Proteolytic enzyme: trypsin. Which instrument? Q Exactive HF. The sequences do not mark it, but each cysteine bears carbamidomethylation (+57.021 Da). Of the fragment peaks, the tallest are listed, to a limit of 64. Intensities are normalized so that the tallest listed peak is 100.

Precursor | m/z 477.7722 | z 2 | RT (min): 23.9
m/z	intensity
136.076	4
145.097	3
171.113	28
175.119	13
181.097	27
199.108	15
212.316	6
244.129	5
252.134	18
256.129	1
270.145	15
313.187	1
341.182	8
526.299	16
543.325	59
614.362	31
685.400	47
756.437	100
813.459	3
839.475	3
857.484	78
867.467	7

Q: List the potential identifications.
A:
  PTAAAPGTIR | very strong

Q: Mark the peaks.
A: a2 171.113; y1 175.119; b2-H2O 181.097; b2 199.108; internal TAA 244.129; b3-H2O 252.134; internal PGT 256.129; b3 270.145; a4 313.187; b4 341.182; y5-NH3 526.299; y5 543.325; y6 614.362; y7 685.400; y8 756.437; y9-H2O 839.475; y9 857.484

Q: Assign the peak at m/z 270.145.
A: Ion b3 is the peak at m/z 270.145: the first 3 residues (PTA), charge 1+.

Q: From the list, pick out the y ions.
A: y1, y5, y6, y7, y8 and y9.

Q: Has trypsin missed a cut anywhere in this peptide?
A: There are none.

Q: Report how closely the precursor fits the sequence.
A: Referenced to the computed m/z of 477.7720, the error is +0.4 ppm.